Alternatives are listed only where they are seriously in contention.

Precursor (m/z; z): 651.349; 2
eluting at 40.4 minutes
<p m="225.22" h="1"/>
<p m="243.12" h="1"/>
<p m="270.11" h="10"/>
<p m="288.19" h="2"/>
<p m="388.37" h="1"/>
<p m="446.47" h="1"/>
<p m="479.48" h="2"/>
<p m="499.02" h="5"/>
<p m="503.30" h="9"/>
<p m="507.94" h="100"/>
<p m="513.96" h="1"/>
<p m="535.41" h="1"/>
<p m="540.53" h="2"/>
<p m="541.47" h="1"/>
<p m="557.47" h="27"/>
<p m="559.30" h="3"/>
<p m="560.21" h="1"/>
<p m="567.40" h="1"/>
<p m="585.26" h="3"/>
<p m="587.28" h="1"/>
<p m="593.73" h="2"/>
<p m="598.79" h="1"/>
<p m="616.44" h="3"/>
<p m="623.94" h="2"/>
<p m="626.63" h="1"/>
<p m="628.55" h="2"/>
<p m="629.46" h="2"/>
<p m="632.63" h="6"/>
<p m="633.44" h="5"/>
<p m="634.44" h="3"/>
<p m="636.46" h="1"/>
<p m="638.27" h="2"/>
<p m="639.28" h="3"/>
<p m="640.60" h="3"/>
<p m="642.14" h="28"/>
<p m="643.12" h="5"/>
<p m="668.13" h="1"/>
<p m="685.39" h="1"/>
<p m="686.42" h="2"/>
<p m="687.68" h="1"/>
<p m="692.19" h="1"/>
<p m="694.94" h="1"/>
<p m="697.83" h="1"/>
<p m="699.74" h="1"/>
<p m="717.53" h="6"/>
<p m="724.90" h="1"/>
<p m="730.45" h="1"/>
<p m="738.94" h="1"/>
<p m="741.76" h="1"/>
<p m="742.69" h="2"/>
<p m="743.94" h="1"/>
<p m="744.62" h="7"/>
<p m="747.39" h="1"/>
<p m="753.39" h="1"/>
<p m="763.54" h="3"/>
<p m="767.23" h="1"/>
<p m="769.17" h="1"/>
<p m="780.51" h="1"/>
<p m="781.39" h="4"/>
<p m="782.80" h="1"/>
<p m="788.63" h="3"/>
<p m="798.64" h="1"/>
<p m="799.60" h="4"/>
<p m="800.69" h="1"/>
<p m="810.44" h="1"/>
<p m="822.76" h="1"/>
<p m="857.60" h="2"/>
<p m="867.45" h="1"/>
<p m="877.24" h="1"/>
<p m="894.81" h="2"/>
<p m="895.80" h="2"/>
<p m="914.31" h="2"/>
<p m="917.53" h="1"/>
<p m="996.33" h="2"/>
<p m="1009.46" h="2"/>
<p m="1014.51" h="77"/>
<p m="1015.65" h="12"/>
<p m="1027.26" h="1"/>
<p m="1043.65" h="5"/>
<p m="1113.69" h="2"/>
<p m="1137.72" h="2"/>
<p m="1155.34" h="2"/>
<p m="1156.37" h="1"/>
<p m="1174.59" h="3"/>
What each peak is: 270.11 = b3-H2O+, 503.30 = y4+, 507.94 = y9++, 557.47 = y10++, 585.26 = b6+, 616.44 = y5+, 642.14 = precursor-H2O++, 717.53 = y6+, 781.39 = b8-H2O+, 788.63 = y7+, 799.60 = b8+, 800.69 = b8+ 13C, 914.31 = b9+, 1014.51 = y9+, 1015.65 = y9+ 13C, 1113.69 = y10+
Peptide: STVPEATLDIQK (very high, 99%)
Calculated monoisotopic mass: 1300.6874 Da
Explained intensity: 69%
Bond coverage: 7 of 11
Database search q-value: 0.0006
Neutral mass: 1300.683 Da
Termini: one end was not made by the enzyme
Order not fixed by the main ion series: S1-T2, P4-E5, I10-K12

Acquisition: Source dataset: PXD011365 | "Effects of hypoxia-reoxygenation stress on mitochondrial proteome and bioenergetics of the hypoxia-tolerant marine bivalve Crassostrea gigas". Source organism: Magallana gigas. Conditions of this sample: material: gill mitochondria. Protein digestion was performed with trypsin. The data were collected using CID fragmentation. MS2 resolution: low (0.5 m/z tolerance).